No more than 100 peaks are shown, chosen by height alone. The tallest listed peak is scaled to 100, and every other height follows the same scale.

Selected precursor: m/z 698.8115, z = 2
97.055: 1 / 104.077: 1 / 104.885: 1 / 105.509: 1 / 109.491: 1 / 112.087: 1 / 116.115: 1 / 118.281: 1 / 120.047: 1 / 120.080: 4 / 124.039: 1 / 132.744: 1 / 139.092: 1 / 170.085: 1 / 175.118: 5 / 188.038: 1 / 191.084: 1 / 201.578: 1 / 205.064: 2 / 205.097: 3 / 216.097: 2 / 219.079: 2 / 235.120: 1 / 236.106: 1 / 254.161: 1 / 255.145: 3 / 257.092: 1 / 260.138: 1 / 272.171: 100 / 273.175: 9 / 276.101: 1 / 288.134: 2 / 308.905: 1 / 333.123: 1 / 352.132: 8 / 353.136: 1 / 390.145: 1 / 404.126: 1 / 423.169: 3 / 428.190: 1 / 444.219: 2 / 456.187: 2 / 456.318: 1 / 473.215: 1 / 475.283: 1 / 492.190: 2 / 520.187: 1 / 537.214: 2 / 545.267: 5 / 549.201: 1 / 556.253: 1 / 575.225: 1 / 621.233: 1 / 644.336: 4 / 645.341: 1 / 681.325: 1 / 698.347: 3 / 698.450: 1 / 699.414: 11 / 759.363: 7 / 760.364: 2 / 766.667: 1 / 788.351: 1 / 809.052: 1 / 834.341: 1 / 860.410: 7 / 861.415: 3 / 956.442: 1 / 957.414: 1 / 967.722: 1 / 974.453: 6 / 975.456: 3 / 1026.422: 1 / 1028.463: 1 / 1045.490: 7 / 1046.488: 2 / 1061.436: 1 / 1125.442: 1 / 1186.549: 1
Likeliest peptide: FGM(ox)ANTDVTGDPR
ID confidence: 99%
Other candidates: none found
Mods: oxidation on M3 | Molecular formula: C57H89N17O22S | Precursor mass error: -0.3 ppm
Marked peaks: [(112.087, "R-NH3 immonium"), (120.080, "F immonium"), (175.118, "y1"), (191.084, "int M(ox)A-CO"), (205.064, "int GM(ox)"), (205.097, "b2"), (216.097, "int NT"), (219.079, "int M(ox)A"), (254.161, "y2-H2O"), (255.145, "y2-NH3"), (272.171, "y2"), (273.175, "y2 M+1"), (276.101, "int GM(ox)A"), (288.134, "b3-CH4SO"), (333.123, "int M(ox)AN"), (352.132, "b3"), (353.136, "b3 M+1"), (390.145, "int GM(ox)AN"), (423.169, "b4"), (444.219, "y4"), (473.215, "b5-CH4SO"), (520.187, "b5-NH3"), (537.214, "b5"), (545.267, "y5"), (621.233, "b6-NH3"), (644.336, "y6"), (645.341, "y6 M+1"), (759.363, "y7"), (760.364, "y7 M+1"), (834.341, "b8-H2O"), (860.410, "y8"), (861.415, "y8 M+1"), (956.442, "y9-H2O"), (974.453, "y9"), (975.456, "y9 M+1"), (1028.463, "y10-NH3"), (1045.490, "y10"), (1046.488, "y10 M+1"), (1125.442, "b11")]

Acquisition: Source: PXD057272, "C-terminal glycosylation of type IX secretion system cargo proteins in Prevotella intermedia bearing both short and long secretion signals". The sample was taken from Prevotella intermedia ATCC 25611 = DSM 20706. Recorded for this sample: strain: ATCC 25611; medium: brain-heart infusion and tryptic soy broth with hemin, vitamin K and cysteine; time: 24 h growth. Proteins were proteolysed with trypsin. Spectra from Orbitrap Fusion Lumos.